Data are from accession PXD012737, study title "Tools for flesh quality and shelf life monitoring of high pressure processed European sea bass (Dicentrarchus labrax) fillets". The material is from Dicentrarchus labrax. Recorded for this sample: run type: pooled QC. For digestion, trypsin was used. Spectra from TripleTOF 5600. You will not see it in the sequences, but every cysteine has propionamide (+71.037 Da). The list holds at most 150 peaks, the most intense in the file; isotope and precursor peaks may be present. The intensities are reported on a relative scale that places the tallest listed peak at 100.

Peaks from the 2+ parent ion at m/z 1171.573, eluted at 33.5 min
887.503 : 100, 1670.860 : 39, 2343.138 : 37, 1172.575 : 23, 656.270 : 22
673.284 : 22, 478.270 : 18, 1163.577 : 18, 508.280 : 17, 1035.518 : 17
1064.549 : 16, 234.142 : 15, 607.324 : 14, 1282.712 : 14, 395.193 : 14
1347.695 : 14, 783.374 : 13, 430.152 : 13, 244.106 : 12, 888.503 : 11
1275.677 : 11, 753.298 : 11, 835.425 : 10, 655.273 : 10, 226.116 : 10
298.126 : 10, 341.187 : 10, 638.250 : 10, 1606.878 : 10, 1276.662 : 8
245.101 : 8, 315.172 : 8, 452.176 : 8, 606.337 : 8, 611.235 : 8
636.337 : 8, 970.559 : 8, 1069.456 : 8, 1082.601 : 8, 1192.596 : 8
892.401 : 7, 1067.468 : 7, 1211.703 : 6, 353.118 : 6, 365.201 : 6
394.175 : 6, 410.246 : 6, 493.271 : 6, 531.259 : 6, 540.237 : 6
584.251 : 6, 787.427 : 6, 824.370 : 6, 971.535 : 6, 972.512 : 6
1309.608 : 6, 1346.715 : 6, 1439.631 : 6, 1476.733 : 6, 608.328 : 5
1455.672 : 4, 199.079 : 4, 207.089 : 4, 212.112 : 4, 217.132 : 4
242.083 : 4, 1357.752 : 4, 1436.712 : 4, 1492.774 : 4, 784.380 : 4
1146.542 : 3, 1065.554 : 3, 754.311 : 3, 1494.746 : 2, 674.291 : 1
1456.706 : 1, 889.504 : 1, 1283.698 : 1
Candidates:
1) GSVADENPPEALQM[Oxidation]PLAQLMSK (highly likely)
Modifications: oxidation on M14
Molecular formula: C99H164N26O35S2
Monoisotopic mass: 2341.1294 Da
Matched intensity: 38%
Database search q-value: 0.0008
Protein's organism: Dicentrarchus labrax
Precursor neutral mass: 2341.131 Da
Residues whose order the peaks leave open: G1-A4, D5-N7, P8-E10, L12-M14, P15-A17, L19-M20, S21-K22
Assignments: {"226.116": "b3-H2O+", "234.142": "y2+", "315.172": "b4+", "395.193": "internal PPEA", "478.270": "y4+", "508.280": "internal PPEAL", "606.337": "y5+", "636.337": "internal PPEALQ", "655.273": "b7-H2O+", "673.284": "b7+", "674.291": "b7+ M+1", "753.298": "b8-NH3+", "835.425": "y15++", "887.503": "y8+", "888.503": "y8+ M+1", "889.504": "y8+ M+2", "1067.468": "b11+", "1275.677": "y11+", "1282.712": "y12-CH4SO+", "1346.715": "y12+", "1455.672": "b14+"}